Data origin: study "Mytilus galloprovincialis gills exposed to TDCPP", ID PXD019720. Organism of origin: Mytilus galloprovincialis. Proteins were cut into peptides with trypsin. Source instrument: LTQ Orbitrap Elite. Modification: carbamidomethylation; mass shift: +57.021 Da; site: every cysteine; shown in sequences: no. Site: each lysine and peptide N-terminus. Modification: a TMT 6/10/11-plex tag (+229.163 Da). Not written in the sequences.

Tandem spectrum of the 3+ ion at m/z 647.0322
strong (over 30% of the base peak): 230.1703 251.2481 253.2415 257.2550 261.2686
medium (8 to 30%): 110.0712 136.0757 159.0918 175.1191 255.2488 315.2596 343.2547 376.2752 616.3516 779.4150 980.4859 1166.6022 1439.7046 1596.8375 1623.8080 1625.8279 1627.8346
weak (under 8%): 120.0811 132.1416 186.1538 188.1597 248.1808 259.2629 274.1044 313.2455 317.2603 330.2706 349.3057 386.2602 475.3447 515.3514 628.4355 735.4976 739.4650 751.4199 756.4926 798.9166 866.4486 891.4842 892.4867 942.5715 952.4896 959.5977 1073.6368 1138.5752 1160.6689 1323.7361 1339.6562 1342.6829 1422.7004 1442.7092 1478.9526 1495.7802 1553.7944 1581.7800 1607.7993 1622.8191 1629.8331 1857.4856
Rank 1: ITGDYSNWQLKR [0.99]
Calculated monoisotopic mass: 1938.0729 Da
Precursor error: +1.0 ppm
Bonds covered: 7 of 11
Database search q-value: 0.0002
Precursor neutral mass: 1938.075 Da
Residues whose order the peaks leave open: G3-D4, W8-K11
Peak labels: 136.0757 (imm(Y)), 159.0918 (imm(W)), 175.1191 (y1), 230.1703 (intact tag), 274.1044 (internal TGD), 315.2596 (a1), 343.2547 (b1), 515.3514 (y2-NH3), 616.3516 (b4), 628.4355 (y3-NH3), 751.4199 (a5), 756.4926 (y4-NH3), 779.4150 (b5), 798.9166 (y11^2), 866.4486 (b6), 942.5715 (y5-NH3), 952.4896 (a7), 959.5977 (y5), 980.4859 (b7), 1073.6368 (y6), 1160.6689 (y7), 1323.7361 (y8), 1495.7802 (y10), 1596.8375 (y11)